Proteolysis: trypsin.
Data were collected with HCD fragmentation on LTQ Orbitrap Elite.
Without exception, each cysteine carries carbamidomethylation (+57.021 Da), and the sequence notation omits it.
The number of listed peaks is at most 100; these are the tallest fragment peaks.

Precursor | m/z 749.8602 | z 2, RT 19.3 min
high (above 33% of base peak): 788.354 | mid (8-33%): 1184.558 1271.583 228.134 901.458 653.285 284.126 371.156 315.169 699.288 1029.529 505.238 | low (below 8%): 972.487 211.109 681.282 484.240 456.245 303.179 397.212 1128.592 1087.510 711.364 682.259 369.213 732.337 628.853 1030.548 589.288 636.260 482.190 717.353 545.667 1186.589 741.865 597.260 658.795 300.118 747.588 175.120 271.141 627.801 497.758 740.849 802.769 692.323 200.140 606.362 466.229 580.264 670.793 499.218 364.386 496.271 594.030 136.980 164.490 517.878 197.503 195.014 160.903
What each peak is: 175.120 -> y1, 303.179 -> y3, 505.238 -> y5, 788.354 -> y8, 972.487 -> y10, 1087.510 -> y11, 1184.558 -> y12, 1271.583 -> y13, 228.134 -> b2, 315.169 -> b3, 711.364 -> b7, 211.109 -> b2-NH3, 580.264 -> b6-H2O, 200.140 -> a2, 740.849 -> precursor-H2O(2+), 284.126 -> internal-PDA, 300.118 -> internal-SPD, 371.156 -> internal-SPDA, 397.212 -> internal-PDAI
Proposed peptides:
#1 VQSPDAIPADSDAGR | confident, 99%
Formula: C61H99N19O25; Theoretical neutral mass: 1497.7059 Da; Error: -0.1 ppm; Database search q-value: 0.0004